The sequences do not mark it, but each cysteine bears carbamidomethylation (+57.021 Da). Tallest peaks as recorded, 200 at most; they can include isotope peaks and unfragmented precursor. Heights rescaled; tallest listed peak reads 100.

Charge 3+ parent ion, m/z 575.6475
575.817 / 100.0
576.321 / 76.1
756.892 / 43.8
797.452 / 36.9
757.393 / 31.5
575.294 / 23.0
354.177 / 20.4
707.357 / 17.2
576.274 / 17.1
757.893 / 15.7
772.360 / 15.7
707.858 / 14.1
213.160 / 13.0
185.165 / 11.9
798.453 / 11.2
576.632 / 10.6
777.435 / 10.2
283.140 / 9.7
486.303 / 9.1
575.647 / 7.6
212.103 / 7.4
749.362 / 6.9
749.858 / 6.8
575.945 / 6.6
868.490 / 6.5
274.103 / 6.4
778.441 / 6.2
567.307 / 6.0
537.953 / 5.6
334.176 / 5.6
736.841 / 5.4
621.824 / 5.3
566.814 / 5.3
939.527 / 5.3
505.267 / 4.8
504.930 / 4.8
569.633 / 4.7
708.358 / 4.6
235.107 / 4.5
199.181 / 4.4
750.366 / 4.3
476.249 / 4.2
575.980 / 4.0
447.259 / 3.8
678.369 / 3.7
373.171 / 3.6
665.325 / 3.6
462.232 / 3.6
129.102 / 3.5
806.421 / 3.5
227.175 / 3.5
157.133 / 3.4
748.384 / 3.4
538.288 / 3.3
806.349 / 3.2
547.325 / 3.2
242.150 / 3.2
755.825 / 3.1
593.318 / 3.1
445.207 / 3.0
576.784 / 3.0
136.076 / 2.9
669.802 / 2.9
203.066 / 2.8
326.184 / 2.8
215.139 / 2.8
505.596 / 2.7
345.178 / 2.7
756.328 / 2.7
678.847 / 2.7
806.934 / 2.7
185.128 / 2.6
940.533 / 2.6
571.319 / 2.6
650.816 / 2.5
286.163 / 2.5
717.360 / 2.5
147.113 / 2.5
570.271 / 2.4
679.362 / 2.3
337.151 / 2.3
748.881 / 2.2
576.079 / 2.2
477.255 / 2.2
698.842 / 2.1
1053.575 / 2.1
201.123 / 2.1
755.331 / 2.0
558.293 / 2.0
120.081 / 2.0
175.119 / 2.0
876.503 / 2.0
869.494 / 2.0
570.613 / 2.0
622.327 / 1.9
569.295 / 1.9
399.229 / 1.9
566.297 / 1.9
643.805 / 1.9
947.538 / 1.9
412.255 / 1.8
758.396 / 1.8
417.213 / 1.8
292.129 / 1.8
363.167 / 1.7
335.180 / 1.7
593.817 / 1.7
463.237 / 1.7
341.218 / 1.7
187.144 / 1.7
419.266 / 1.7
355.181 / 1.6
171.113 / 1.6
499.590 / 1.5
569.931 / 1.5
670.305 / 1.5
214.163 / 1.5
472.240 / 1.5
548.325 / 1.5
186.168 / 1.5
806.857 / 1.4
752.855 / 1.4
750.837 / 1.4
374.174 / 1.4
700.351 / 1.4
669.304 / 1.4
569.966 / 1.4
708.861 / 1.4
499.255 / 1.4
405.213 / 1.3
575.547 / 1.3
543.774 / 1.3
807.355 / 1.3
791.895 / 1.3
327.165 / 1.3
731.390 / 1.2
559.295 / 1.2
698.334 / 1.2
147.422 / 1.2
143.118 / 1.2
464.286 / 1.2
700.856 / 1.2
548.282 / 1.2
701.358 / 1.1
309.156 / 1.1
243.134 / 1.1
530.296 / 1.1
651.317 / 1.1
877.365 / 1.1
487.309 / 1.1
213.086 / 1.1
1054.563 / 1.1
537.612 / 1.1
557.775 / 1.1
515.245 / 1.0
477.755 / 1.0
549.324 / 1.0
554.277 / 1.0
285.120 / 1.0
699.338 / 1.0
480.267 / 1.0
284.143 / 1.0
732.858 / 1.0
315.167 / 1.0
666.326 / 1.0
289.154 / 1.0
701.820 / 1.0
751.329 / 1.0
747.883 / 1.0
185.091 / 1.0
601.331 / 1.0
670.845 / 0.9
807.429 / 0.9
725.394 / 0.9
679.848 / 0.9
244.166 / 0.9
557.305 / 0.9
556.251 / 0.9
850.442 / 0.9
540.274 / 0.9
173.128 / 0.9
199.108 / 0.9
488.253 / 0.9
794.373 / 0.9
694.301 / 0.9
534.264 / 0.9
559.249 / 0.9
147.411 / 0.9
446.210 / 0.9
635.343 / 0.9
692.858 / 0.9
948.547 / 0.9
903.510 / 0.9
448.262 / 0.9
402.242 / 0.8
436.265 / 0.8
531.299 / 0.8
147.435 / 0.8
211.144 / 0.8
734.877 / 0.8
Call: LVVGNGPEGPGLSSTGKR
Confidence: fairly high
Modifications: none; Formula: C73H125N23O25; Precursor error: -0.6 ppm; Residues whose order the peaks leave open: P7-E8, G9-L12, S13-K17
Annotated peaks:
| m/z | ion |
|---|---|
| 175.119 | y(1) |
| 635.343 | y(6) |
| 480.267 | y(10) 2+ |
| 593.318 | y(12) 2+ |
| 621.824 | y(13) 2+ |
| 678.847 | y(14) 2+ |
| 707.357 | y(15) 2+ |
| 756.892 | y(16) 2+ |
| 504.930 | y(16) 3+ |
| 806.421 | y(17) 2+ |
| 537.953 | y(17) 3+ |
| 213.160 | b(2) |
| 698.842 | y(15)-NH3 2+ |
| 747.883 | y(16)-H2O 2+ |
| 748.384 | y(16)-NH3 2+ |
| 185.165 | a(2) |
| 575.647 | prec 3+ |
| 212.103 | internal GPG |
| 345.178 | internal GLSS |
| 186.168 | a(2) isotope |
| 214.163 | b(2) isotope |
| 505.267 | y(16) 3+ isotope |
| 538.288 | y(17) 3+ isotope |
| 575.980 | prec 3+ isotope |
| 593.817 | y(12) 2+ isotope |
| 622.327 | y(13) 2+ isotope |
| 699.338 | y(15)-NH3 2+ isotope |
| 707.858 | y(15) 2+ isotope |
| 708.358 | y(15) 2+ 2nd isotope |
| 708.861 | y(15) 2+ 3rd isotope |
| 748.881 | y(16)-NH3 2+ isotope |
| 757.393 | y(16) 2+ isotope |
| 757.893 | y(16) 2+ 2nd isotope |
| 758.396 | y(16) 2+ 3rd isotope |

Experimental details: Experimental condition: run type: standard. Fragment ions were generated by HCD. Source: synthetic peptides.